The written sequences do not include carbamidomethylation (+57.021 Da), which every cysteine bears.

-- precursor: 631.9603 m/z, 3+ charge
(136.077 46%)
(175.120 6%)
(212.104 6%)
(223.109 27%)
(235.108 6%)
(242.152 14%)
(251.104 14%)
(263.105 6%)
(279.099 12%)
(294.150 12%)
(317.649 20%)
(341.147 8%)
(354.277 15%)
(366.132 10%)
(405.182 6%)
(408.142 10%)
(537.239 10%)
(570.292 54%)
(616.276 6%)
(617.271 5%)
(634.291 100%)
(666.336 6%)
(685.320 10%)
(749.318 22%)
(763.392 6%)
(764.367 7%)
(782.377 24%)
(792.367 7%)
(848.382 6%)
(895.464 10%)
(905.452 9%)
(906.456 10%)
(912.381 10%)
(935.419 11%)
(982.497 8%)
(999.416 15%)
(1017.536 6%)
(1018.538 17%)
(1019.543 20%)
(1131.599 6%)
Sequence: VKYEDFLSYDPNEM[Oxidation]K
Estimated probability: 0.99
Molecular formula: C85H124N18O29S
Intensity explained: 80%
Bond coverage: 7 of 14
Order not shown by the fragments: V1-F6, N12-E13, M14-K15
Assignments:
136.077  imm. Y
212.104  int PN
223.109  int SY-28
235.108  int DF-28
251.104  int SY
263.105  int DF
279.099  int YD
294.150  y2
317.649  y5^2
341.147  int PNE
366.132  int SYD
405.182  y3-18
408.142  int YED
537.239  y4
570.292  y5-64
616.276  y5-18
617.271  y5-17
634.291  y5
685.320  y6-64
749.318  y6
764.367  b6-18
782.377  b6
848.382  y7-64
895.464  b7
912.381  y7
935.419  y8-64
982.497  b8
999.416  y8

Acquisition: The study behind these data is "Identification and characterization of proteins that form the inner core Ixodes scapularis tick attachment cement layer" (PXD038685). Organisms in this study: Ixodes scapularis and Oryctolagus cuniculus. Experimental condition: extract: urea protein extract, trypsin digest. Digest: trypsin. The measurements were made on Q Exactive HF.